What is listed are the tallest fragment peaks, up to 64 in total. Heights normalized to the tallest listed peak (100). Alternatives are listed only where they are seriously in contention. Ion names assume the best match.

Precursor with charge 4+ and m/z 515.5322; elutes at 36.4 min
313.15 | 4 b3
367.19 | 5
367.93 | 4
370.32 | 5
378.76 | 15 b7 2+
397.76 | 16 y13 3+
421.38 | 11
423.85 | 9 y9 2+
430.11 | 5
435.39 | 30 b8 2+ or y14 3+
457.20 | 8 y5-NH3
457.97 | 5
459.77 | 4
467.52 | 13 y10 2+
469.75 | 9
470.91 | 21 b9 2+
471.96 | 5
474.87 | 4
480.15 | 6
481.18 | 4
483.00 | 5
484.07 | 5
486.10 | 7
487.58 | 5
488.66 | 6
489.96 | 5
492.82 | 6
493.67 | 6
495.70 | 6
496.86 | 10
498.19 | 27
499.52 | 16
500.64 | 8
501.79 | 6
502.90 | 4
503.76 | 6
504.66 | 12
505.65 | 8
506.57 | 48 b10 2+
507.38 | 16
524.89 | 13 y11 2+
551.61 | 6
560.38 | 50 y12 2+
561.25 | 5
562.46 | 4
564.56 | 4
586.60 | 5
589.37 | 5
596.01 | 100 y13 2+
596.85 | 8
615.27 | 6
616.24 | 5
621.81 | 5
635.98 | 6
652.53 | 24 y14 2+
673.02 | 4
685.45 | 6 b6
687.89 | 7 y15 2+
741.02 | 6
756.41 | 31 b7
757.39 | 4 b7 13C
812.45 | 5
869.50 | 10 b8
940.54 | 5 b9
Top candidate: KIAEENAIAADSITGTGKGGR, 0.50; or KIAEENALAADSITGTGKGGR, 0.50
These differ only by I and L, which have the same mass.
Precursor neutral mass: 2058.100 Da

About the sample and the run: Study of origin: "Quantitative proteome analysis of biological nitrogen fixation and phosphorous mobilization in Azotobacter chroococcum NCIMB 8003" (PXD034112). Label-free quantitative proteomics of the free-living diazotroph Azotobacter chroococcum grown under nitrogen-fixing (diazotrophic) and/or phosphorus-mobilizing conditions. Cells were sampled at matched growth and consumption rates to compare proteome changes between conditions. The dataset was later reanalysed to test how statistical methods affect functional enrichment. Recorded for this sample: organism: Azotobacter chroococcum; strain: NCIMB 8003; material: cells. Proteolytic enzyme: trypsin. Recorded with CID fragmentation (instrument: Orbitrap Fusion). The fragment scans are low resolution (about ±0.5 m/z).